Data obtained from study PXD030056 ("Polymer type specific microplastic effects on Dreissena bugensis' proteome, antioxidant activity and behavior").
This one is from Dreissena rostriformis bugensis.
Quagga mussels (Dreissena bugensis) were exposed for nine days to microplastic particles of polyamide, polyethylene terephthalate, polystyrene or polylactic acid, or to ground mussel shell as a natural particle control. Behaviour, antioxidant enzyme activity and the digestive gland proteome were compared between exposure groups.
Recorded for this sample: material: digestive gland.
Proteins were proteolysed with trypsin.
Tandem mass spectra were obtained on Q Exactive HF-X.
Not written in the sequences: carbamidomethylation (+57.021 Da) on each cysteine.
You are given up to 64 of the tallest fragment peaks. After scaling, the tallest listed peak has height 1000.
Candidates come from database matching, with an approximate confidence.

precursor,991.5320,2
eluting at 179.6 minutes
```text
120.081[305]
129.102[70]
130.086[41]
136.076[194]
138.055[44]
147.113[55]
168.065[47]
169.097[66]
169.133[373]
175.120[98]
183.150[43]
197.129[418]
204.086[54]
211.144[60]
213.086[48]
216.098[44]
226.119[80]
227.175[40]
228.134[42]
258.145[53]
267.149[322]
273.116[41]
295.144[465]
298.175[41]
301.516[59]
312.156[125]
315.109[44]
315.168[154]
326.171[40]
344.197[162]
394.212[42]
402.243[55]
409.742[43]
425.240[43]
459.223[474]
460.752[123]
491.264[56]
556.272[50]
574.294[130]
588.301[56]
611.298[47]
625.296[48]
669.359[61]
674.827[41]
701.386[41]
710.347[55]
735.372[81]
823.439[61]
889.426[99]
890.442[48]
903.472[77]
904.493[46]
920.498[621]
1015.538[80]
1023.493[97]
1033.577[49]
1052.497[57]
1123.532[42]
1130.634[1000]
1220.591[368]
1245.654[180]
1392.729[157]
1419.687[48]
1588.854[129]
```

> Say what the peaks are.
120.081 imm(F), 136.076 imm(Y), 169.133 internal VP-CO, 175.120 y1, 183.150 internal PL-CO, 197.129 internal VP, 211.144 internal PL, 213.086 internal DP, 226.119 internal PQ, 267.149 a2, 295.144 b2, 326.171 internal DPL, 344.197 internal FVP, 394.212 b3, 459.223 internal PVFD, 491.264 b4, 556.272 internal PVFDP, 669.359 internal PVFDPL, 823.439 y6, 903.472 y7-NH3, 920.498 y7, 1033.577 y8, 1130.634 y9, 1245.654 y10, 1392.729 y11, 1588.854 y13

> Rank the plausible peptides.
{"FFVPVFDPLPPQYFIR": 0.99}